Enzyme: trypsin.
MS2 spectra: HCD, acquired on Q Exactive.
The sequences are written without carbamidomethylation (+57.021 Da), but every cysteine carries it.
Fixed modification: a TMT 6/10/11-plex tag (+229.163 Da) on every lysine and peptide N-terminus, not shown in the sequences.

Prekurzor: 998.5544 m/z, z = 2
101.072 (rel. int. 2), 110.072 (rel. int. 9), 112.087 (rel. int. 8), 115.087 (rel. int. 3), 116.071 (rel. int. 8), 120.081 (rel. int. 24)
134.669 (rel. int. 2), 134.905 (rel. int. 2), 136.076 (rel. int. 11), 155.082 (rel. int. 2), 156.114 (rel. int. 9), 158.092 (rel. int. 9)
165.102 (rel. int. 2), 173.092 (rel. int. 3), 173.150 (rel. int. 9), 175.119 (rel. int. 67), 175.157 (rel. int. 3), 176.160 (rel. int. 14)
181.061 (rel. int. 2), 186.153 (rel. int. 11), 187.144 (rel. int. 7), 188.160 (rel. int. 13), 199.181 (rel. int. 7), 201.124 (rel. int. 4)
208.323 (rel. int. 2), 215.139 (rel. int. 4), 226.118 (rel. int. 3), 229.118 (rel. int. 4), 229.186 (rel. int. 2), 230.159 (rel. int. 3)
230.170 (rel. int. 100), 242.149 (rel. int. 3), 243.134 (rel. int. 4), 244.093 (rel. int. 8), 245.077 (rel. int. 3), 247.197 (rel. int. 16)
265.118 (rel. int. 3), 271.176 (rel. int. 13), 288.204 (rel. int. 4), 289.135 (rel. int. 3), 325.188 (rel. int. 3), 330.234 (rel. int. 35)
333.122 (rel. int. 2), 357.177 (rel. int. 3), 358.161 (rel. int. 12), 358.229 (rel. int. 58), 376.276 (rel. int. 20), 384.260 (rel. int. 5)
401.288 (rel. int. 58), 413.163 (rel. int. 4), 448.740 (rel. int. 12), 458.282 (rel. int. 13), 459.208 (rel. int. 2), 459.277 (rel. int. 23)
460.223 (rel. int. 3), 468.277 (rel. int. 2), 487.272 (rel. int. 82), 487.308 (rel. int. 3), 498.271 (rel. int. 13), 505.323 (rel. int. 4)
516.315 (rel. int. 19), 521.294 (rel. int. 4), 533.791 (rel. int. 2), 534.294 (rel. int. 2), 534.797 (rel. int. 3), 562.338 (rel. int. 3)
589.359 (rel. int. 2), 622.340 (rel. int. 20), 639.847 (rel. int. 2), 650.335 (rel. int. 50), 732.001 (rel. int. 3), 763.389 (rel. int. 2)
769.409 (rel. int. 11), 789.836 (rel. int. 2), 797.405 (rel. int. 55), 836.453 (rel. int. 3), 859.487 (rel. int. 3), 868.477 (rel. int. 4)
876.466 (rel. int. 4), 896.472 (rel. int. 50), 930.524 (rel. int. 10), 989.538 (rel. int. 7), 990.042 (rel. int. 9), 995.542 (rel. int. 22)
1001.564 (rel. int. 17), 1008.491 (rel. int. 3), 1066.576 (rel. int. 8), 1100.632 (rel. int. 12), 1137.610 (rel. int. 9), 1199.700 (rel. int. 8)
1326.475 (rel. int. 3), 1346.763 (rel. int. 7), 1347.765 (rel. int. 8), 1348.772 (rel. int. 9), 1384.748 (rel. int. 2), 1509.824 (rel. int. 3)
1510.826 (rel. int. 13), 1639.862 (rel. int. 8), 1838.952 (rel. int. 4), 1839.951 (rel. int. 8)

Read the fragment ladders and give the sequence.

Precursor m/z 998.5544 at 2+ works out to 1995.094 Da neutral mass.

y ions, from the C-terminus, starting at water plus a proton (19.018):
y1 175.119: +156.101 = R
y2 288.204: +113.085 = L/I
y3 401.288: +113.084 = L/I
y4 516.315: +115.027 = D
y ion 859.487: +343.172 = a stretch that the mass alone does not identify
y ion 930.524: +71.037 = A
y ion 1001.564: +71.040 = A
y ion 1100.632: +99.068 = V
y ion 1199.700: +99.068 = V
y ion 1346.763: +147.063 = F
y ion 1509.824: +163.061 = Y
What is left from the last y ion to MH+: 486.28 = a gap that may be A + W, or E + Q, after taking off the terminal +229.16 (this step gives no order)

b series (read from the N-terminus; start 1.007, a proton):
b1 358.229: +357.222 = Q with the terminal +229.16
b2 487.272: +129.043 = E
b3 650.335: +163.063 = Y
b4 797.405: +147.070 = F
b5 896.472: +99.067 = V
b6 995.542: +99.070 = V
b7 1066.576: +71.034 = A
b8 1137.610: +71.034 = A

Putting the steps together: QEYFVVAA{343.172}DLLR. This is not a full sequence. Any L could be I.

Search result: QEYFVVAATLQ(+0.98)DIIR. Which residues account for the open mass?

Gap 343.172 -> TLQ(+0.98) (343.174)
Calculated mass 1995.088 Da; observed 1995.094 Da.

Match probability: 98%
Assigned peaks: 230.170: whole tag, 487.272: b2, 175.119: y1, 401.288: y3, 358.229: b1, 797.405: b4, 896.472: b5, 650.335: b3, 330.234: a1, 120.081: imm(F), 459.277: a2, 995.542: b6, 622.340: a3, 516.315: y4, 1001.564: y9, 271.176: y2-NH3, 1100.632: y10, 358.161: int(LQ(+0.98)D), 769.409: a4, 136.076: imm(Y), 930.524: y8, 990.042: parent-NH3++, 158.092: y1-NH3, 1348.772: y12 13C2, 1137.610: b8, 1347.765: y12 13C, 1066.576: b7, 1199.700: y11, 112.087: imm(R-NH3), 1346.763: y12, 187.144: int(TL-CO), 989.538: parent-H2O++, 384.260: y3-NH3, 229.118: int(DI), 201.124: int(DI-CO), 215.139: int(TL), 243.134: int(LQ(+0.98)), 288.204: y2, 868.477: a5, 859.487: y7, 173.092: int(AT), 245.077: int(Q(+0.98)D), 1509.824: y13, 242.149: int(VAA), 101.072: imm(Q), 459.208: int(TLQ(+0.98)D), 155.082: int(AT-H2O)